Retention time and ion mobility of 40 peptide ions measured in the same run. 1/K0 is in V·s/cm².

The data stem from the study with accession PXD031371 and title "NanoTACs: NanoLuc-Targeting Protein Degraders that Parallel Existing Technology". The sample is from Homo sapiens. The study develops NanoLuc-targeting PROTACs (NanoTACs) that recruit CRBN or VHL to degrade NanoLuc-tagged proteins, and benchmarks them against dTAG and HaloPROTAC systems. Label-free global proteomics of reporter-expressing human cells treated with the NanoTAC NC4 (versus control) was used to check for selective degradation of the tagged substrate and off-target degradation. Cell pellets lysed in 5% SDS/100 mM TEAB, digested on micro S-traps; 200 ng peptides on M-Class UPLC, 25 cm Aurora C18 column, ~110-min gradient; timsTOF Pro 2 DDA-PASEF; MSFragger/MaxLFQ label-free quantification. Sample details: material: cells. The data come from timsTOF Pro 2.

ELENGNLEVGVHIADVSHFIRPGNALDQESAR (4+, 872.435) RT 93.5 min; 1/K0 = 0.996
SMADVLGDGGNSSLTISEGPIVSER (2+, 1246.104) RT 95.4 min; 1/K0 = 1.278
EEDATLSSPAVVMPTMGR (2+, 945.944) RT 85.8 min; 1/K0 = 1.088
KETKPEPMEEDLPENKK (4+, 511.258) RT 37.3 min; 1/K0 = 0.808
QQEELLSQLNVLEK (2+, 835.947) RT 93.3 min; 1/K0 = 1.056
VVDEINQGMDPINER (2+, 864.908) RT 69.4 min; 1/K0 = 1.022
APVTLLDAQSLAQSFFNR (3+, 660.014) RT 111.1 min; 1/K0 = 0.922
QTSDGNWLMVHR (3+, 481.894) RT 58.5 min; 1/K0 = 0.785
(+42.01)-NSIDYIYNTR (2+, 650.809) RT 57.7 min; 1/K0 = 0.919
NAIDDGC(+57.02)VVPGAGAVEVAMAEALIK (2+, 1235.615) RT 112.2 min; 1/K0 = 1.282
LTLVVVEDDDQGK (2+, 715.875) RT 71.7 min; 1/K0 = 0.959
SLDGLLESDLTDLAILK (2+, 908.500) RT 113.9 min; 1/K0 = 1.131
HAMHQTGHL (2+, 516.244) RT 11.0 min; 1/K0 = 0.850
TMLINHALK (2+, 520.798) RT 45.8 min; 1/K0 = 0.875
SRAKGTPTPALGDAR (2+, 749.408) RT 104.0 min; 1/K0 = 0.993
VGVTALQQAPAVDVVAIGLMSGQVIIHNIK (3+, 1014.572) RT 115.9 min; 1/K0 = 1.220
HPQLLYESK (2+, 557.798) RT 40.0 min; 1/K0 = 0.874
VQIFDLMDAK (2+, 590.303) RT 92.7 min; 1/K0 = 0.895
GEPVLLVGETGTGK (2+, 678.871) RT 65.6 min; 1/K0 = 0.923
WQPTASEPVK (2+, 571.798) RT 48.0 min; 1/K0 = 0.846
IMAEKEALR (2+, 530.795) RT 54.8 min; 1/K0 = 0.844
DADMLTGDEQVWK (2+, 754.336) RT 82.2 min; 1/K0 = 0.977
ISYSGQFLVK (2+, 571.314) RT 69.2 min; 1/K0 = 0.875
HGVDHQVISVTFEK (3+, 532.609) RT 54.0 min; 1/K0 = 0.838
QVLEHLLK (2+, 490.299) RT 52.4 min; 1/K0 = 0.841
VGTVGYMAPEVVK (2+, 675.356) RT 67.0 min; 1/K0 = 0.960
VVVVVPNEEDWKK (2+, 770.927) RT 66.0 min; 1/K0 = 1.027
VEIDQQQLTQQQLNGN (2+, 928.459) RT 70.7 min; 1/K0 = 1.078
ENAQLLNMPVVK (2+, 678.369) RT 77.6 min; 1/K0 = 0.948
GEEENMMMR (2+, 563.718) RT 44.6 min; 1/K0 = 0.842
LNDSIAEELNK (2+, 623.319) RT 61.1 min; 1/K0 = 0.899
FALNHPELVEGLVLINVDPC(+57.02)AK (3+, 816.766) RT 105.3 min; 1/K0 = 1.050
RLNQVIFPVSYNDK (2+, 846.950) RT 73.2 min; 1/K0 = 1.059
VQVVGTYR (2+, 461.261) RT 41.3 min; 1/K0 = 0.794
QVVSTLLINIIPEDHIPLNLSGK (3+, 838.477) RT 108.7 min; 1/K0 = 0.957
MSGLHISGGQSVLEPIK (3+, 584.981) RT 75.5 min; 1/K0 = 0.886
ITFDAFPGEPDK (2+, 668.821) RT 80.6 min; 1/K0 = 0.917
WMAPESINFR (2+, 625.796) RT 82.1 min; 1/K0 = 0.893
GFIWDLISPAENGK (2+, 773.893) RT 104.8 min; 1/K0 = 0.987
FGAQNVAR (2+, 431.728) RT 35.0 min; 1/K0 = 0.783